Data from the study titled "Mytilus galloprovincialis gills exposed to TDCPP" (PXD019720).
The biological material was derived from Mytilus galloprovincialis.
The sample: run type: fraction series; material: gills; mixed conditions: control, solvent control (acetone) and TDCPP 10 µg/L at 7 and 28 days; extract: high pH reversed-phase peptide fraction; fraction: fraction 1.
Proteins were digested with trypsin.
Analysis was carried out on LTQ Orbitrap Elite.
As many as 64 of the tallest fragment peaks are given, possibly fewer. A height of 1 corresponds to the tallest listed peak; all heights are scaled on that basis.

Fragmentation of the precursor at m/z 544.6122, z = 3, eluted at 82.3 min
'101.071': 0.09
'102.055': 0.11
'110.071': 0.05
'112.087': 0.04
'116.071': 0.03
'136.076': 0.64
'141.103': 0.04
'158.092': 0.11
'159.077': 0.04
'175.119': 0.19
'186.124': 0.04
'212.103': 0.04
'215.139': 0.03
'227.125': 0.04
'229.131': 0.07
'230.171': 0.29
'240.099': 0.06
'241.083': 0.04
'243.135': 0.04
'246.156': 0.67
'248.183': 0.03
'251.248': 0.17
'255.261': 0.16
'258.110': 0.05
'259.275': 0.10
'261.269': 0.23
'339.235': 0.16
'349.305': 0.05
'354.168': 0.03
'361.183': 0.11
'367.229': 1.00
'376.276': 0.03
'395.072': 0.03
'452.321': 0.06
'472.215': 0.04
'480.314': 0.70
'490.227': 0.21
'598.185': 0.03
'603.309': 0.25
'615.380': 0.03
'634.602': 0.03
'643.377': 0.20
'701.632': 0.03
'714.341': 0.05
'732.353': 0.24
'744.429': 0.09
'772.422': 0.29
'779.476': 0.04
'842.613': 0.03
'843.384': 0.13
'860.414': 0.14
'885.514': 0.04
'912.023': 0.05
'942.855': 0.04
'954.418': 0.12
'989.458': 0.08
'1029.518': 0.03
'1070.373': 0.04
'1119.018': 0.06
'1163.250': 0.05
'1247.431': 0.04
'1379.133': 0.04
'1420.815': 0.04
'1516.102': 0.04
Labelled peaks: 175.119: y1 +R; 246.156: y2 +A; 361.183: y3 +D; 490.227: y4 +E; 603.309: y5 +L; 732.353: y6 +E; 860.414: y7 +Q; 989.458: y8 +E; 367.229: b1 +(+229.16)-H; 480.314: b2 +L; 643.377: b3 +Y; 772.422: b4 +E; 1029.518: b6 +QE; 158.092: y1-NH3; 229.131: y2-NH3; 472.215: y4-H2O; 714.341: y6-H2O; 843.384: y7-NH3; 339.235: a1; 452.321: a2; 615.380: a3; 744.429: a4; 215.139: int EL-CO; 240.099: int EQ-H2O; 243.135: int EL; 258.110: int EQ; 101.071: Imm-Q; 102.055: Imm-E; 110.071: Imm-H; 112.087: Imm-R-NH3; 136.076: Imm-Y; 230.171: cleaved tag
Peptide call: (+229.16)-HLYEQELEDAR
Confidence in the match: firm, 99%
Alternative assignments: none found
Modifications: a TMT 6/10/11-plex tag on the N-terminus | Chemical formula: C68[13C]4H111N18[15N]O24 | Theoretical neutral mass: 1630.8154 Da | Backbone bonds with an ion: 10 of 10 | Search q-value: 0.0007 | Organism: Mytilus galloprovincialis | Neutral mass: 1630.815 Da